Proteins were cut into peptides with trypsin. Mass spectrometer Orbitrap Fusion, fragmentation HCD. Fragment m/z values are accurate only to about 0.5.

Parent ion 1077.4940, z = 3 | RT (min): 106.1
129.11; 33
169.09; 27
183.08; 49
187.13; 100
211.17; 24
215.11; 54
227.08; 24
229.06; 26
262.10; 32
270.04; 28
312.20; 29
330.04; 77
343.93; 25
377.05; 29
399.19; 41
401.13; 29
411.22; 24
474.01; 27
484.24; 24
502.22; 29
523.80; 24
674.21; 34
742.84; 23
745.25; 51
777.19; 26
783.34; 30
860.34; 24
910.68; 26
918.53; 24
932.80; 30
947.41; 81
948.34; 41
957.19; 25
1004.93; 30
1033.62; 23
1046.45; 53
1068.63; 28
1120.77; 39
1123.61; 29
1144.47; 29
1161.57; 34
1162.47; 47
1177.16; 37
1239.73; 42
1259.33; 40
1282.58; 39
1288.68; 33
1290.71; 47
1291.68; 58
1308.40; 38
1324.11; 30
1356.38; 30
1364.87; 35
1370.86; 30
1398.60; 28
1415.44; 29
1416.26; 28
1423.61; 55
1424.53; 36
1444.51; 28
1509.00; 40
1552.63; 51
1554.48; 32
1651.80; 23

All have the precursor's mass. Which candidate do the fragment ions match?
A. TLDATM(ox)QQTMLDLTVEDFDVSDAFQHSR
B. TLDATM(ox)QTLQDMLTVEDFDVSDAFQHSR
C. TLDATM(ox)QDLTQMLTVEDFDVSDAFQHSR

Result: B, TLDATM(ox)QTLQDMLTVEDFDVSDAFQHSR. How many b and y ions does each candidate match? 23 for A, 25 for B and 23 for C.

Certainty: 95%
Peak identities: 187.13 -> a2+, 215.11 -> b2+, 262.10 -> y2+, 312.20 -> b3-H2O+, 330.04 -> b3+, 399.19 -> y3+, 401.13 -> b4+, 484.24 -> b5-H2O+, 502.22 -> b5+, 523.80 -> y9++, 674.21 -> y5+, 745.25 -> y6+, 777.19 -> b7+ or y13++, 860.34 -> y7+, 910.68 -> y23+++, 947.41 -> y8+, 948.34 -> y8+ 13C, 1046.45 -> y9+, 1120.77 -> y19++, 1144.47 -> y10-NH3+, 1161.57 -> y10+, 1177.16 -> y20++, 1291.68 -> y22++, 1308.40 -> y11+, 1364.87 -> y23++, 1415.44 -> y24++, 1423.61 -> y12+, 1424.53 -> y12+ 13C, 1509.00 -> y26++, 1552.63 -> y13+, 1651.80 -> y14+